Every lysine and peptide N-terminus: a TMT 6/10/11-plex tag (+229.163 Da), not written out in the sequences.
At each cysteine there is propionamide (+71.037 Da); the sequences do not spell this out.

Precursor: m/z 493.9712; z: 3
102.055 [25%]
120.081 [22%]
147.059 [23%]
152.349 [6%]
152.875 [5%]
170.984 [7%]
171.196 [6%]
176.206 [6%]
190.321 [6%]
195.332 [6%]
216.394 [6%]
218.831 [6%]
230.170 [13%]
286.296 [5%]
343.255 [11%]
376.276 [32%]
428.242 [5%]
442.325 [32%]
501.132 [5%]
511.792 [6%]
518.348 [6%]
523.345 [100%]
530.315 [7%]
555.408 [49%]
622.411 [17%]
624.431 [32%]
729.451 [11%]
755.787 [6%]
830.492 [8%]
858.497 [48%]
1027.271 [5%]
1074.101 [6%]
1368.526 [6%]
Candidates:
1. LVLCEVFK (0.99)
PTMs: only the fixed ones; Formula: C64[13C]8H120N12[15N]2O16S; Calculated monoisotopic mass: 1478.8937 Da; Precursor error: -1.3 ppm; Matched intensity: 67%; Bonds covered: 7 of 7; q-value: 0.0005; Precursor neutral mass: 1478.892 Da; Stretches of unproven order: none
Labelled peaks:
102.055 [25%] (Imm-E)
120.081 [22%] (Imm-F)
147.059 [23%] (?)
152.349 [6%] (?)
152.875 [5%] (?)
170.984 [7%] (?)
171.196 [6%] (?)
176.206 [6%] (?)
190.321 [6%] (?)
195.332 [6%] (?)
216.394 [6%] (?)
218.831 [6%] (?)
230.170 [13%] (cleaved tag)
286.296 [5%] (?)
343.255 [11%] (b1)
376.276 [32%] (y1)
428.242 [5%] (?)
442.325 [32%] (b2)
501.132 [5%] (?)
511.792 [6%] (?)
518.348 [6%] (?)
523.345 [100%] (y2)
530.315 [7%] (?)
555.408 [49%] (b3)
622.411 [17%] (y3)
624.431 [32%] (?)
729.451 [11%] (b4)
755.787 [6%] (?)
830.492 [8%] (?)
858.497 [48%] (b5)
1027.271 [5%] (?)
1074.101 [6%] (?)
1368.526 [6%] (?)

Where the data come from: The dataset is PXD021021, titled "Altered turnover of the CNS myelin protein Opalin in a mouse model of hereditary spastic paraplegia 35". Species: Mus musculus. Sample conditions: material: brain myelin; mixed conditions: wild type and FA2H knockout at 6, 13 and 17 months. Peptides were generated by digestion with trypsin. Spectra from LTQ Orbitrap Velos. Multiply charged fragments may be listed at their singly charged m/z, since the data were charge-deconvoluted.